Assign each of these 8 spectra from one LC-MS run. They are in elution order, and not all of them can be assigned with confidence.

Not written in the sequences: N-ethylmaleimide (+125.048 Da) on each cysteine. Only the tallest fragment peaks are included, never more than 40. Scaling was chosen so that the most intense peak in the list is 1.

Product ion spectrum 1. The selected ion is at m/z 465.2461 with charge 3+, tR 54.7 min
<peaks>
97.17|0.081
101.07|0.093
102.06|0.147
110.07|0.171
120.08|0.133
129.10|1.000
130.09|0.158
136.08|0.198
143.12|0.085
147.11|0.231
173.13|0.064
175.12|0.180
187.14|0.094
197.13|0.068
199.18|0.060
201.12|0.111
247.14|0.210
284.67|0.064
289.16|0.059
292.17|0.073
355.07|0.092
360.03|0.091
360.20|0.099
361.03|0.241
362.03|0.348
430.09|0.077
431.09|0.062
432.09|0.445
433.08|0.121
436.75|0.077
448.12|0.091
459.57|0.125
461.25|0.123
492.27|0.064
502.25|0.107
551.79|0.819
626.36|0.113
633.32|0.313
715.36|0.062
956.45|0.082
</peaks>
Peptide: KYPETNRNPFK, probability 0.90
Matched intensity: 48%
Protein match: FLICE-associated huge protein, isoform A (FLASH, Q7K0L8)
Residues: 189-199
Protein's organism: Drosophila melanogaster
Observed mass: 1392.716 Da
Explained peaks: imm E = 102.06; imm F = 120.08; y1-H2O = 129.10; y1-NH3 = 130.09; imm Y = 136.08; y1 = 147.11; b2 = 292.17; precursor-NH3^3 = 459.57; b8^2 = 502.25; y9^2 = 551.79; y10^2 = 633.32

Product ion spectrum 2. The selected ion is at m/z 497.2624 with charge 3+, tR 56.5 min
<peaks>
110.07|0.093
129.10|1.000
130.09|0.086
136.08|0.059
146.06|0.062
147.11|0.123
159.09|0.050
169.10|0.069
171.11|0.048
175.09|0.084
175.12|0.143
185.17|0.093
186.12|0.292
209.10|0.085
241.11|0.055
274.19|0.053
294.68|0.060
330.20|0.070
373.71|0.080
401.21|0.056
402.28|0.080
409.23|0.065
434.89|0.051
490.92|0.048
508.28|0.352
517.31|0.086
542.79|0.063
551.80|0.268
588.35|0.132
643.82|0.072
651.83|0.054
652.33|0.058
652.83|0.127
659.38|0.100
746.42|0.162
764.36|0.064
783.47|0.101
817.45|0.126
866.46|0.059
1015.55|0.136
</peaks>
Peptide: none found
Observed mass: 1488.765 Da

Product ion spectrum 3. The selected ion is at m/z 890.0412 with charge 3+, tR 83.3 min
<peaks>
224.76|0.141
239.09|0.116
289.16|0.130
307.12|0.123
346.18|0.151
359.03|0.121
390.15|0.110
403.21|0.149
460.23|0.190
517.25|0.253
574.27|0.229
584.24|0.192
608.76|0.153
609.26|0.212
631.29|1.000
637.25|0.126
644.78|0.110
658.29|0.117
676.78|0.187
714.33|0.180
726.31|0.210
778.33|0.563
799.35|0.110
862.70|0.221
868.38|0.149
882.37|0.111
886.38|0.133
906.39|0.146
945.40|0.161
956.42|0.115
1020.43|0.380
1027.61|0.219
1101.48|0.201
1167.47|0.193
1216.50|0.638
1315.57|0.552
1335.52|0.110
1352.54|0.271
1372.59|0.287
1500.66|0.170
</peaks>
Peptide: not identified
Observed mass: 2667.102 Da

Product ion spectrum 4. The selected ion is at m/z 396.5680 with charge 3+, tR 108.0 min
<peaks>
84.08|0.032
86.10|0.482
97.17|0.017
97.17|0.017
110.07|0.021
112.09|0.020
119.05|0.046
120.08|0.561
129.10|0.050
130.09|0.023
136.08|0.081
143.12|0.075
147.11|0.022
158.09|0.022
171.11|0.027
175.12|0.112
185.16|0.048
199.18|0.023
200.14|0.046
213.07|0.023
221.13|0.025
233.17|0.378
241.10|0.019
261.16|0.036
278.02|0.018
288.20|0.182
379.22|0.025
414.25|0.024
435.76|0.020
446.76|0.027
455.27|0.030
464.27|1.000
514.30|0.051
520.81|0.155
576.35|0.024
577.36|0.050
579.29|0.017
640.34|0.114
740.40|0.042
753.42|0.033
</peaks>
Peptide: FIGLSRPEIR, probability 0.99
Matched intensity: 81%
Protein match: Activated Cdc42 kinase-like (Ack-like, Q9I7F7)
Residues: 46-55
Protein's organism: Drosophila melanogaster
Observed mass: 1186.682 Da
Explained peaks: imm L/I = 86.10; imm R-NH3 = 112.09; imm F = 120.08; internal-IG-CO = 143.12; y1-NH3 = 158.09; internal-IG = 171.11; y1 = 175.12; a2 = 233.17; b2 = 261.16; y2 = 288.20; y6^2 = 379.22; internal-GLSR = 414.25; y7^2 = 435.76; y8-H2O^2 = 455.27; y8^2 = 464.27; y4 = 514.30; y9^2 = 520.81; y6-NH3 = 740.40

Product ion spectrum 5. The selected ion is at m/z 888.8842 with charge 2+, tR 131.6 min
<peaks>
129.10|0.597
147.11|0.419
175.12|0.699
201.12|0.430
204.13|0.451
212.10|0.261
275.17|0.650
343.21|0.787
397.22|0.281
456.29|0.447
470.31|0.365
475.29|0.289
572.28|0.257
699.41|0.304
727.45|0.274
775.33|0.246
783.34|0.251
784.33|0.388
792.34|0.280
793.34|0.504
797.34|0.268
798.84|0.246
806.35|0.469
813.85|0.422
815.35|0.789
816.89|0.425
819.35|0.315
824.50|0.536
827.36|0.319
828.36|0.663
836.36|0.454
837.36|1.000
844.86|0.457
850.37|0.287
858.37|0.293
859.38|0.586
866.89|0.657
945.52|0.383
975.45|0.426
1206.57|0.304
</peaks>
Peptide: unidentified
Observed mass: 1775.754 Da

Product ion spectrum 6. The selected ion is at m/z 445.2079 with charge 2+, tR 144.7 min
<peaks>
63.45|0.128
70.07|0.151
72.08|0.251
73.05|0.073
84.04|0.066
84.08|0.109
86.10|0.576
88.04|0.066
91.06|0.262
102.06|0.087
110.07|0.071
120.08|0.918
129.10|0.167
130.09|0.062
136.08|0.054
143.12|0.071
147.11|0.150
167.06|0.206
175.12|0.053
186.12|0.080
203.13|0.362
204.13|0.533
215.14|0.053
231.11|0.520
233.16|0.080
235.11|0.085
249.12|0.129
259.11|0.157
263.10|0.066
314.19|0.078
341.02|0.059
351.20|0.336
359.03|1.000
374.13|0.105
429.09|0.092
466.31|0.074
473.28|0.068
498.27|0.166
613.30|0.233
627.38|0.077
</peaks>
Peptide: EFDFFGK, probability 0.98
Matched intensity: 43%
Protein match: Phosphatidylinositol 4-kinase alpha (Pi4KIIIalpha, Q9U1K8)
Residues: 1793-1799
Protein's organism: Drosophila melanogaster
Observed mass: 888.401 Da
Explained peaks: imm E-H2O = 84.04; imm K-NH3 = 84.08; imm D = 88.04; a1 = 102.06; imm F = 120.08; y1-H2O = 129.10; y1-NH3 = 130.09; y1 = 147.11; y2-H2O = 186.12; y2 = 204.13; a2 = 249.12; b2-H2O = 259.11; y3 = 351.20; b3-H2O = 374.13; y4 = 498.27; y5 = 613.30

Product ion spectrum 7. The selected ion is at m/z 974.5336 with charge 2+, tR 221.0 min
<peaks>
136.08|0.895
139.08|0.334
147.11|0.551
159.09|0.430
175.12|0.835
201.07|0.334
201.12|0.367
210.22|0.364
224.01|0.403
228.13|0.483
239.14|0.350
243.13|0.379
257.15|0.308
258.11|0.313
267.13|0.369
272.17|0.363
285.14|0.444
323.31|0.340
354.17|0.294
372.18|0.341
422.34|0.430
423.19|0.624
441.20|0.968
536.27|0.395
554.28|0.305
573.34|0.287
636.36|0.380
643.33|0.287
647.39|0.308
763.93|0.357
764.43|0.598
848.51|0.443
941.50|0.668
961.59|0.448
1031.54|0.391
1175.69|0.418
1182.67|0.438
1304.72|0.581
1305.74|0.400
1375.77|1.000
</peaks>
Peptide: no confident match
Observed mass: 1947.053 Da

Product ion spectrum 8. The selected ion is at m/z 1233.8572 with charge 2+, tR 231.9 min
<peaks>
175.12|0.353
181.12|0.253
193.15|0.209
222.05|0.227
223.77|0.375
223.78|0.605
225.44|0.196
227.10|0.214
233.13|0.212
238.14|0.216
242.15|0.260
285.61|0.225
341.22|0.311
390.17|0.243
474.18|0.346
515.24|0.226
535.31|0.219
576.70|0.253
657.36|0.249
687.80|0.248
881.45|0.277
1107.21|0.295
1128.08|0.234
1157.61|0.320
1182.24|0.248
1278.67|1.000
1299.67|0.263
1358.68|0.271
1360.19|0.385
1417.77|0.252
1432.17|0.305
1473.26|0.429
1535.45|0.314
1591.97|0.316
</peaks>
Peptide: none found
Observed mass: 2465.700 Da

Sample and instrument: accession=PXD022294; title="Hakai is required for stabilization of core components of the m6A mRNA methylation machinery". The sample was obtained from Drosophila melanogaster. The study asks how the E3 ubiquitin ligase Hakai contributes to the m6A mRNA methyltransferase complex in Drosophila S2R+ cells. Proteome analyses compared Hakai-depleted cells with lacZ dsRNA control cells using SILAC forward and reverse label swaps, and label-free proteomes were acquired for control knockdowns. Conditions of this sample: strain: S2R+; material: cells; genotype: control knockdown (lacZ dsRNA). Enzyme: trypsin. For these measurements the instrument was Q Exactive Plus and fragmentation was done by HCD.